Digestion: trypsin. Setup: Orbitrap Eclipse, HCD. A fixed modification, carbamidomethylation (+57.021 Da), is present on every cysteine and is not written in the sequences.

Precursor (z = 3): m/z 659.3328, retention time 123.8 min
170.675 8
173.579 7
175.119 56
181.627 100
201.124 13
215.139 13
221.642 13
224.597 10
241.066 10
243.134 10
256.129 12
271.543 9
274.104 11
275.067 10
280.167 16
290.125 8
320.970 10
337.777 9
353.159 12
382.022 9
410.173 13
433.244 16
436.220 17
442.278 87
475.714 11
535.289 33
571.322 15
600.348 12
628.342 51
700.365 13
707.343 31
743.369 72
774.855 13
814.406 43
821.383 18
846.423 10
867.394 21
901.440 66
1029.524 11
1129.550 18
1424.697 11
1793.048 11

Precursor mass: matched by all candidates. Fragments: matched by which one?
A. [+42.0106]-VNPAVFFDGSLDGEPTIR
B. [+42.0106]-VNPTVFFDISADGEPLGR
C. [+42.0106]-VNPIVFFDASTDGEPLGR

Pick B, [+42.0106]-VNPTVFFDISADGEPLGR. b and y ion matches: 2 for A, 11 for B and 7 for C.

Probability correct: 99%
Peak assignments:
m/z 175.119: y1
m/z 442.278: y4
m/z 221.642: y4^2+
m/z 571.322: y5
m/z 628.342: y6
m/z 743.369: y7
m/z 814.406: y8
m/z 901.440: y9
m/z 1129.550: y11
m/z 256.129: b2
m/z 700.365: b6
m/z 436.220: b4-18
m/z 535.289: b5-18
m/z 201.124: internal TV
m/z 274.104: internal SAD
m/z 410.173: internal FFD
m/z 707.343: internal PTVFFD